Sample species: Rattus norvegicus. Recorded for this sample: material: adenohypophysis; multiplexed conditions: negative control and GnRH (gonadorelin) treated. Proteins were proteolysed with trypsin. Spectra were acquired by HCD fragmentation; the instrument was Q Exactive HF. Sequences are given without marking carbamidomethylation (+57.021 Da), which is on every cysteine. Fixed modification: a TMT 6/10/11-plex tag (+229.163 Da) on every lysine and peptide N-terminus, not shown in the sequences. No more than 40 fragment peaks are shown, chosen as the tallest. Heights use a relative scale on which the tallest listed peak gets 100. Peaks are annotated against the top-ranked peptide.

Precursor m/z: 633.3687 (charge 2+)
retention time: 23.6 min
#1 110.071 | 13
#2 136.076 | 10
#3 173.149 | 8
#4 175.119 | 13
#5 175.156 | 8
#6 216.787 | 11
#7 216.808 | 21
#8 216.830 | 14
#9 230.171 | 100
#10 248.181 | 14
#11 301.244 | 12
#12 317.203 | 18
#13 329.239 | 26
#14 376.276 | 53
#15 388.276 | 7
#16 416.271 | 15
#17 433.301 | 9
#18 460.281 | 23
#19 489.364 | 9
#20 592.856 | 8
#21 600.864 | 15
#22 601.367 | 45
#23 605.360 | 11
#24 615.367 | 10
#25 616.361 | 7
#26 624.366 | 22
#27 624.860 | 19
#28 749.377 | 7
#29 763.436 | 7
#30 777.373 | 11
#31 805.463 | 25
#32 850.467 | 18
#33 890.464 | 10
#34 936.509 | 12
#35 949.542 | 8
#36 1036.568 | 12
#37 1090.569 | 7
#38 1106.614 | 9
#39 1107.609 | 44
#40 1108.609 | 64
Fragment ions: 376.276 [y1+] | 489.364 [y2+] | 763.436 [y4+] | 850.467 [y5+] | 949.542 [y6+] | 317.203 [b1+] | 416.271 [b2+] | 777.373 [b5+] | 890.464 [b6+] | 388.276 [a2+] | 624.366 [p-H2O++] | 624.860 [p-NH3++] | 230.171 [intact tag]
Plausible peptides:
  SVSNCLK (99%)
Modified residues: only the fixed ones
Elemental formula: C48[13C]8H98N12[15N]2O16S
Monoisotopic mass: 1264.7215 Da
Precursor mass error: +1.1 ppm
Intensity explained: 39%
Bond coverage: 5 of 6
Observed mass: 1264.723 Da
Order taken from the database: N4-C5